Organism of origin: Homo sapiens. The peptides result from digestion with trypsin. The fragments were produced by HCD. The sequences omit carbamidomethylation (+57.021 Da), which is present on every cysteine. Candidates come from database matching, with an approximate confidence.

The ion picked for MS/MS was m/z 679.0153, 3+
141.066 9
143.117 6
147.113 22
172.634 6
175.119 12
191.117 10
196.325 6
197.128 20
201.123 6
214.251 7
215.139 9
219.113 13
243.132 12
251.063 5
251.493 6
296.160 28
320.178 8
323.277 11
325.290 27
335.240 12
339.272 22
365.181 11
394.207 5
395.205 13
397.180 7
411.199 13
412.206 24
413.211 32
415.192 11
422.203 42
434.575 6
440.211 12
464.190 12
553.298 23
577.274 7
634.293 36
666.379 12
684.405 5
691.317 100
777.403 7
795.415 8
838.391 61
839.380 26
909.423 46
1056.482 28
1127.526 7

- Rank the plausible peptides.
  {"(pyro)-QLASGLLELAFAFGGLCER": "99%"}

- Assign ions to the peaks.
    691.32 y6
  838.39 y7
  909.42 y8
  422.20 b5-H2O
  634.29 y5
  296.16 b3
  1056.48 y9
  553.30 b6
  197.13 a2
  219.11 AF internal
  175.12 y1
  243.13 LE internal
  464.19 y3
  440.21 b5
  666.38 b7
  365.18 b4-H2O
  191.12 AF-CO internal
  215.14 LE-CO internal
  795.42 b8
  577.27 y4
  1127.53 y10
  777.40 b8-H2O

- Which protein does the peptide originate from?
  DNA-dependent protein kinase catalytic subunit (PRKDC, P78527), residues 1509 to 1527.